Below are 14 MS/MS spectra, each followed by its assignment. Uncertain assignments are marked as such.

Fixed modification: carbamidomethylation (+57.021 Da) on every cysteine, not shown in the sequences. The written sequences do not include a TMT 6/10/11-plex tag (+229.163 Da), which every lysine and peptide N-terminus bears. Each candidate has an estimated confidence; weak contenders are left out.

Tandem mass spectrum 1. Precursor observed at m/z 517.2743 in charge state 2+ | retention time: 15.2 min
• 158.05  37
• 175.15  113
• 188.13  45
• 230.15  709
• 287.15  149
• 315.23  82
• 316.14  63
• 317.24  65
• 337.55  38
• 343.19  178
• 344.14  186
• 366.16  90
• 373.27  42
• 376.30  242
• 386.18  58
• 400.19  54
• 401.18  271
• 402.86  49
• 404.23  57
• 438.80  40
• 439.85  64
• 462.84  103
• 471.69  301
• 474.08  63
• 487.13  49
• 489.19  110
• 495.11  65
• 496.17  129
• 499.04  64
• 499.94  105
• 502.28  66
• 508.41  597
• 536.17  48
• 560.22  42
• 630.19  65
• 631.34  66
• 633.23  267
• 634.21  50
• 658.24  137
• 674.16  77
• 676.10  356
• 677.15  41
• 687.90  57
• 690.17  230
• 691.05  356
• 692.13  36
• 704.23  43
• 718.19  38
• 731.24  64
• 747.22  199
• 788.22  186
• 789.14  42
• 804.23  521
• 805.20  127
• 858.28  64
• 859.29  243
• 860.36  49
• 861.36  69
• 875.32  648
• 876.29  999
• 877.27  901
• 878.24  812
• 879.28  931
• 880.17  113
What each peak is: y1 +R at 175.15; y6 at 474.08; y8 +GC at 691.05; b1 +L at 343.19; b2 +G at 400.19; b3 +C at 560.22; b6 +GGG at 731.24; b7 +G at 788.22; b8 +A at 859.29; y1-17 at 158.05; a1 at 315.23; precursor-18^2 at 508.41; y8+i at 692.13; b7+i at 789.14; b8+i at 860.36
Assignment: LGCGGGGAR
ID confidence: good, 85%
Explained intensity: 18%

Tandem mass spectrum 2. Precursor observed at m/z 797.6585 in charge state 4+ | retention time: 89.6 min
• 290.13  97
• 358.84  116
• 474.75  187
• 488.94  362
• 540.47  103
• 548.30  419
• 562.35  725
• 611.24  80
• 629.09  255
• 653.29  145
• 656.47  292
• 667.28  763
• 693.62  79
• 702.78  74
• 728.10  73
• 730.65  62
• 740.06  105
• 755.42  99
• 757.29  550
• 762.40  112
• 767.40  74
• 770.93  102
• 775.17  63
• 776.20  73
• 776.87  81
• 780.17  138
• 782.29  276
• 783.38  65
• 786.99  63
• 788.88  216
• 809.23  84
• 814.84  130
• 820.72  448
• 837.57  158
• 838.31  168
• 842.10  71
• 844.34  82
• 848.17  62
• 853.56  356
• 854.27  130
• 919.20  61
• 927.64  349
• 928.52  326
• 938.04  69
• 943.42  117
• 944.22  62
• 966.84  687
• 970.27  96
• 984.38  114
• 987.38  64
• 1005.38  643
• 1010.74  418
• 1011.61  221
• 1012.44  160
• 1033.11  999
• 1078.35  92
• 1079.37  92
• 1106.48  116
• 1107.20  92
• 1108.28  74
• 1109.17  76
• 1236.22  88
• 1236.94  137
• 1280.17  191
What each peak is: no ion series assigned
Assignment: no peptide assigned

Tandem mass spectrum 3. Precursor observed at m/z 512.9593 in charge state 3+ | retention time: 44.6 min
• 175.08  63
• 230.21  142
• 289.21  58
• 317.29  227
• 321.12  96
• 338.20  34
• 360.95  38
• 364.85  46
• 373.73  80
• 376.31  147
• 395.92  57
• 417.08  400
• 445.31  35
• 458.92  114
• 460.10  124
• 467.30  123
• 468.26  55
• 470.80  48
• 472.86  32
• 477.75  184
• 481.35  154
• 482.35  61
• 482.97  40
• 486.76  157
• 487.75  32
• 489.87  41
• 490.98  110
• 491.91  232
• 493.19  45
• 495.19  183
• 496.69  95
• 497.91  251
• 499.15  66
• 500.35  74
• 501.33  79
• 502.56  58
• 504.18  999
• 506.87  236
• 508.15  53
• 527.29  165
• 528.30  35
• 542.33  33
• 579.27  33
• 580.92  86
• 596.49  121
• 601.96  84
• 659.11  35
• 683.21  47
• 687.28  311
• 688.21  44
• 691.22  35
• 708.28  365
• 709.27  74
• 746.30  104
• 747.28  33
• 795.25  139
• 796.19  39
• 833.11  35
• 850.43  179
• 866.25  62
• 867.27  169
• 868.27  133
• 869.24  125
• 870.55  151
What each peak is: no ion series assigned
Assignment: no confident match

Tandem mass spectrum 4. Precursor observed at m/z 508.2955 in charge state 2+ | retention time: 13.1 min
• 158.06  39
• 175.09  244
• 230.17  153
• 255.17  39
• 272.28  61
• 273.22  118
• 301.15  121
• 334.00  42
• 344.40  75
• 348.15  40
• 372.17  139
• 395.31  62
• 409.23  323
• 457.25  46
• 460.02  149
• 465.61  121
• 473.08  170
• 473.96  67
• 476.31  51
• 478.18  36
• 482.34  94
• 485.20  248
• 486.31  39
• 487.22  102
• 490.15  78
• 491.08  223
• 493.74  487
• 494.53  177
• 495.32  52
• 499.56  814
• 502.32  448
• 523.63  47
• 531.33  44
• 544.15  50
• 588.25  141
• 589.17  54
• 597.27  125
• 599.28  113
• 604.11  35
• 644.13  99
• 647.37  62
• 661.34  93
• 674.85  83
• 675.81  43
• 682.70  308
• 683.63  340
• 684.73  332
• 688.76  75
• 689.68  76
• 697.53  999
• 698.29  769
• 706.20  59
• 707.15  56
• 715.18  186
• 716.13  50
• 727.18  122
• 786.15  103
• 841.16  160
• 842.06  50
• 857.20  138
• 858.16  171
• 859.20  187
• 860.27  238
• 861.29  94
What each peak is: y1 +R at 175.09; y4 +NQN at 531.33; y5 +L at 644.13; y6 +A at 715.18; b1 +A at 301.15; b2 +A at 372.17; b3 +L at 485.20; b4 +N at 599.28; b5 +Q at 727.18; y1-17 at 158.06; a1 at 273.22; a3 at 457.25; precursor-18^2 at 499.56; b3+i at 486.31; y6+i at 716.13
Assignment: AALNQNR
ID confidence: fair, 80%

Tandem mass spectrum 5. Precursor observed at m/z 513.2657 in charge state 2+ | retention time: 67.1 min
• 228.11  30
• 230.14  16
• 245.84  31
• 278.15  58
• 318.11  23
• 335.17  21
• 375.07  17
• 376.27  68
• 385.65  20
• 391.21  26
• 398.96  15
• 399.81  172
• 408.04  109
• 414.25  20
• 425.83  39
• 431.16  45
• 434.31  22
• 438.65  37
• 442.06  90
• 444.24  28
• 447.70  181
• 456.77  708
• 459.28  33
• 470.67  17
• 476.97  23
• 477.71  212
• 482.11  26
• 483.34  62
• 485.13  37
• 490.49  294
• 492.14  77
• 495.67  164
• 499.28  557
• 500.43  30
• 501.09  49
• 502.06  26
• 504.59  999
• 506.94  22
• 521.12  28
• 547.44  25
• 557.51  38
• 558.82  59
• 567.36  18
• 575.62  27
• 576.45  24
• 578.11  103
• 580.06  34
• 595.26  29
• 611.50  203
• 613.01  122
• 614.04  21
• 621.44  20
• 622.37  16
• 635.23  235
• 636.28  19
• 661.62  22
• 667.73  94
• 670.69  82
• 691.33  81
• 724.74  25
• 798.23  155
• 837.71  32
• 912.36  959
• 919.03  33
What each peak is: no ion series assigned
Assignment: unidentified

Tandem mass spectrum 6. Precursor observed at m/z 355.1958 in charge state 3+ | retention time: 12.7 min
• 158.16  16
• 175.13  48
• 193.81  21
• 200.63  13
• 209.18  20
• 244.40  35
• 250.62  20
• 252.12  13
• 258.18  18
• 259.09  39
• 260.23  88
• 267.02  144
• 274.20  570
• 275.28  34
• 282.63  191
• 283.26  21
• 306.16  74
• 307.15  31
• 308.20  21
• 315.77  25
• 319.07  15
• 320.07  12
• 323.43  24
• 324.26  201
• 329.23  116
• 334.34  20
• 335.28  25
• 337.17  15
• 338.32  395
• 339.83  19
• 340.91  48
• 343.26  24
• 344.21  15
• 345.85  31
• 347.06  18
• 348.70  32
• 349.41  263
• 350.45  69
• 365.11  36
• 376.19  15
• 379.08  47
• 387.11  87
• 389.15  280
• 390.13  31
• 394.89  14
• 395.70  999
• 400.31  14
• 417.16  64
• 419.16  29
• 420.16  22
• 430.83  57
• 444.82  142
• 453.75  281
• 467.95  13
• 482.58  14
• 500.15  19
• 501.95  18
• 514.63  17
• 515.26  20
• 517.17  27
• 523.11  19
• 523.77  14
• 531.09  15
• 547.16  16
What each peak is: no ion series assigned
Assignment: unidentified

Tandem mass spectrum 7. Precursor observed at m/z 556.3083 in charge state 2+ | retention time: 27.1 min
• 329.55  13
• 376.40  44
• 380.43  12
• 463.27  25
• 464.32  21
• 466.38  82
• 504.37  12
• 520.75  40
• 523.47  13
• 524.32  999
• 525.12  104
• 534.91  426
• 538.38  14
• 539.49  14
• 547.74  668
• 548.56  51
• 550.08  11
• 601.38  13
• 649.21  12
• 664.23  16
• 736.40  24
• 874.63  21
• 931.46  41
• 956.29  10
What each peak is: y4 at 534.91; b4 at 664.23
Assignment: FSISWSR
ID confidence: speculative, 25%

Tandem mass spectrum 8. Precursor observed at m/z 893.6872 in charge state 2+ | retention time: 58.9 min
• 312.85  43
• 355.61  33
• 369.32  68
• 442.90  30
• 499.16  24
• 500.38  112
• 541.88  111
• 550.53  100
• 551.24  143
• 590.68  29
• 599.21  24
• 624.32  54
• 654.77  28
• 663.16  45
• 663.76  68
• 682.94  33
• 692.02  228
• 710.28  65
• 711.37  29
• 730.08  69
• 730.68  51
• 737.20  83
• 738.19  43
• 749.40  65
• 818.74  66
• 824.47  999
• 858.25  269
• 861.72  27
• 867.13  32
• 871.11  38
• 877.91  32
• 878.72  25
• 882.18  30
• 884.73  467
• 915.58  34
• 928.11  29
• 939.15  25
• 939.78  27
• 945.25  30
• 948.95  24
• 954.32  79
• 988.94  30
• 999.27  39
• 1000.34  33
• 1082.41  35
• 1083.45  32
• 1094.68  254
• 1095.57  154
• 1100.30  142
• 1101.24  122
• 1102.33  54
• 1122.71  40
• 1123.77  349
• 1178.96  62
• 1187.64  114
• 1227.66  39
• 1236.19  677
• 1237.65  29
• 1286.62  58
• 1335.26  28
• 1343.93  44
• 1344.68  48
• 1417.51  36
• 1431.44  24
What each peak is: no ion series assigned
Assignment: no reliable match

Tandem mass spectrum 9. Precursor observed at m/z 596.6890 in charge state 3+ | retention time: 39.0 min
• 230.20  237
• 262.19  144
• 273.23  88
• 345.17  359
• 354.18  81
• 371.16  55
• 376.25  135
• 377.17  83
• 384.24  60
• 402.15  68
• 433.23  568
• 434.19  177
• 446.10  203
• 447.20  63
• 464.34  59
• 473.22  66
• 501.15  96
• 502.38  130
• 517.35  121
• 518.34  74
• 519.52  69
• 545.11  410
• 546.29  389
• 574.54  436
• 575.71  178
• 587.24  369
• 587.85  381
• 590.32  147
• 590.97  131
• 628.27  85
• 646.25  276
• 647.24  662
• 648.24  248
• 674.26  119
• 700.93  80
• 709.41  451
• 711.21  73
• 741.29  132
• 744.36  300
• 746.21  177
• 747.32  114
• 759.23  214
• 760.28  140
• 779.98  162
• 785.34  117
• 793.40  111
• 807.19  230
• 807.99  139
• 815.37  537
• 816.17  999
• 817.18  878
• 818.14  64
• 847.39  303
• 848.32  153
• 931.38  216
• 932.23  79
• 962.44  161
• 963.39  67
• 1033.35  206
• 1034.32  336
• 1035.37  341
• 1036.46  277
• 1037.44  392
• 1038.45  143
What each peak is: y3 +PVR at 371.16; y12^2 at 744.36; b7 at 785.34; b10^2 +FQK at 709.41; y3-17 at 354.18; b7-18^2 at 384.24; a1 at 273.23; b4 or y6^2 at 502.38; precursor-18^3 at 590.97
Assignment: ASGGPSVFQKPVR
ID confidence: tentative, 60%

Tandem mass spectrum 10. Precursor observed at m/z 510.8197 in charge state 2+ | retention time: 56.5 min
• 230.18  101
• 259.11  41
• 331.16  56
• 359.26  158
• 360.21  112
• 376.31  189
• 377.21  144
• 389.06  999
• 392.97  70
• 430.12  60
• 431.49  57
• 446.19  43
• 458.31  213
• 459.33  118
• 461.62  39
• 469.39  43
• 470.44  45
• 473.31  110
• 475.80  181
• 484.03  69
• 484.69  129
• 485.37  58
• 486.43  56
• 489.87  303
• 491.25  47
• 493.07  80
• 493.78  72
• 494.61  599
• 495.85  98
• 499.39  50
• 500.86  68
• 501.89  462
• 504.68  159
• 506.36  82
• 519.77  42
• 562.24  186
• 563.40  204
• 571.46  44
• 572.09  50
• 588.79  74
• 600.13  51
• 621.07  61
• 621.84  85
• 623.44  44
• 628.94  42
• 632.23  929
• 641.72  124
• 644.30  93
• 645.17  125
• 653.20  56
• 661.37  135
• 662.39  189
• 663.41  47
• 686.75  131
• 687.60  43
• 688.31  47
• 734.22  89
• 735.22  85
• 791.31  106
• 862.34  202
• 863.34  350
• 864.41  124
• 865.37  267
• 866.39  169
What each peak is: no ion series assigned
Assignment: no peptide assigned

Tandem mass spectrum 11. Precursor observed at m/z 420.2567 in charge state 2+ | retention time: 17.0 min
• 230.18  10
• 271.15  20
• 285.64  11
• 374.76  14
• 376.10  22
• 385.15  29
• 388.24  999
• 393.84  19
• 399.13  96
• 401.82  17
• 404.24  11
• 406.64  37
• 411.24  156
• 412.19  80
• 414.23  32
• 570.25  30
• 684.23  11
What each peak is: no ion series assigned
Assignment: no peptide assigned

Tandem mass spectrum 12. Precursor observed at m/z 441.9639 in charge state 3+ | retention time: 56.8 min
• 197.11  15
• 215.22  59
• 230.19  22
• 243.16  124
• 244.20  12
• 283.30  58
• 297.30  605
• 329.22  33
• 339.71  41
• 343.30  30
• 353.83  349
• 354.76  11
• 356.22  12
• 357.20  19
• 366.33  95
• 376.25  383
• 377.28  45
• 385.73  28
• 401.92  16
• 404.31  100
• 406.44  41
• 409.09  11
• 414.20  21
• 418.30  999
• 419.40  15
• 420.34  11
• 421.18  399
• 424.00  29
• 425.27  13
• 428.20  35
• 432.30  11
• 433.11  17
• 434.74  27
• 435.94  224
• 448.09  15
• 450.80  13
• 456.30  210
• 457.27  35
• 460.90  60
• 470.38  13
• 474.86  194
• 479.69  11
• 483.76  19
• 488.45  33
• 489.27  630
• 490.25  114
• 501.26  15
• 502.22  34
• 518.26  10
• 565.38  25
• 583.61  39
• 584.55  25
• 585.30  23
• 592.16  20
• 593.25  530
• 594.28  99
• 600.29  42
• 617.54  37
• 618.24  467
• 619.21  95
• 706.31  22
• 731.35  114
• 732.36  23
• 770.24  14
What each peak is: y1 +K at 376.25; y2 +I at 489.27; y3 +E at 618.24; y4 +L at 731.35; y4^2 at 366.33; y5^2 +H at 434.74; b1 +L at 343.30; b2 +I at 456.30; b3 +H at 593.25; b3^2 at 297.30; b4 +L at 706.31; b4^2 at 353.83; b5^2 +E at 418.30; b6^2 +I at 474.86; y3-18 at 600.29; a2 at 428.20; a3 at 565.38; precursor-18^3 at 435.94; y1+i at 377.28; b2+i at 457.27; y2+i at 490.25; b3+i at 594.28; y3+i at 619.21; y4+i at 732.36
Assignment: LIHLEIK
ID confidence: good, 90%
Explained intensity: 78%

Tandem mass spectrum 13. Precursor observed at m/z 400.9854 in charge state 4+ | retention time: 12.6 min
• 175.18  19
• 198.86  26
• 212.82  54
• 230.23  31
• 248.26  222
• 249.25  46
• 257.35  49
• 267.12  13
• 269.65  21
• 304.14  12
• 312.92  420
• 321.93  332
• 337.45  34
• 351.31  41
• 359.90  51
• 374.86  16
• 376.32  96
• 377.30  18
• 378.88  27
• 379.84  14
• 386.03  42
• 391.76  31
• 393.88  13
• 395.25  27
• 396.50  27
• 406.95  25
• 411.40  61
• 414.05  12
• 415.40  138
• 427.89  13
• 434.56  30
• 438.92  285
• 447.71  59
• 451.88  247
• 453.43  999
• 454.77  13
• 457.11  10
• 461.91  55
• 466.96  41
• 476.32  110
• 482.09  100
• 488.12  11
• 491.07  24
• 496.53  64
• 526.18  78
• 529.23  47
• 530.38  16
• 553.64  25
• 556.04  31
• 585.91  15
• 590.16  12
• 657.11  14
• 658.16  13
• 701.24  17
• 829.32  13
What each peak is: no ion series assigned
Assignment: unidentified

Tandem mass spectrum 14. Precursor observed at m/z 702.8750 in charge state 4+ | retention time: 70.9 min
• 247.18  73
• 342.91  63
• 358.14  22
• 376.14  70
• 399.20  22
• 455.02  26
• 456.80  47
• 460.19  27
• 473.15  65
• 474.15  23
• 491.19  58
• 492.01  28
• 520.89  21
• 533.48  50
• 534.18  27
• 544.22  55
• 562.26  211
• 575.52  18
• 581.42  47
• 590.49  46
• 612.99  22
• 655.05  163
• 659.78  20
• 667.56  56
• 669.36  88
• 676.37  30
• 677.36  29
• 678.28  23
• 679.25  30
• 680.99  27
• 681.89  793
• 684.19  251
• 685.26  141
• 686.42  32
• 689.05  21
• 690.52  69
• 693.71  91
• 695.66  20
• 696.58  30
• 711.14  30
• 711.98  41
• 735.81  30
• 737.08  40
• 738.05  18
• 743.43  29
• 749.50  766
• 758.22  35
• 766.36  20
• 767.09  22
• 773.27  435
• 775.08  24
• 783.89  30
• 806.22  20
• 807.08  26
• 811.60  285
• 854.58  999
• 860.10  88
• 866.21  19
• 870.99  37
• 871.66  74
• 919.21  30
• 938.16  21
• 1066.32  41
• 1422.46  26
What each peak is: no ion series assigned
Assignment: unassigned

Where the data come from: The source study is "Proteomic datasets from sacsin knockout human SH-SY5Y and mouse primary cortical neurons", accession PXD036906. The sample material stems from Mus musculus. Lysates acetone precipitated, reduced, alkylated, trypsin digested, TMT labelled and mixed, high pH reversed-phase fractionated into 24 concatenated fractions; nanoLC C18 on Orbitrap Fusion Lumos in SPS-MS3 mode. The protease here was trypsin. Peptide fragmentation: CID. Fragment tolerance: 0.5 m/z.